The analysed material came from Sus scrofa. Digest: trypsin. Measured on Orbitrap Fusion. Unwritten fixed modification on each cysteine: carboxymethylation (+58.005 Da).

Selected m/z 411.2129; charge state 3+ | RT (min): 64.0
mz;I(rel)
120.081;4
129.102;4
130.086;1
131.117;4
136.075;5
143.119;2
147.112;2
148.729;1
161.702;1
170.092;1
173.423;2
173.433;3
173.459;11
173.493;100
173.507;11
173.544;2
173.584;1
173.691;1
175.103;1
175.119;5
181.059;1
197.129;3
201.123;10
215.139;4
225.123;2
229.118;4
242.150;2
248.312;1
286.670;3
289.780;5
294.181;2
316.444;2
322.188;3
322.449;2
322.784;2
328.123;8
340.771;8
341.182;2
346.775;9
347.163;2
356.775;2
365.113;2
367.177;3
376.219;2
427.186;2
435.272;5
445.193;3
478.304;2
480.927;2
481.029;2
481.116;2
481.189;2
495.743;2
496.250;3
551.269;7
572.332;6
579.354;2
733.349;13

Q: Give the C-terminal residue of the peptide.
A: Arginine (R).

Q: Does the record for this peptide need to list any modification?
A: Modifications to report: none.

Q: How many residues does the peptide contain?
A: It contains 10 residues.

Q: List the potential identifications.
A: LQSGICHLFR
Chance of being right: 99%
Alternatives: -

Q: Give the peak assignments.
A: 120.081 imm. F | 175.119 y1 | 225.123 b2-NH3 | 242.150 b2 | 286.670 y4²⁺ | 322.188 y2 | 367.177 y5²⁺ | 435.272 y3 | 495.743 y8²⁺ | 572.332 y4 | 733.349 y5

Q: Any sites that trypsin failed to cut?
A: None present.

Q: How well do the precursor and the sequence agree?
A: Computed m/z 411.2133, giving -0.9 ppm error.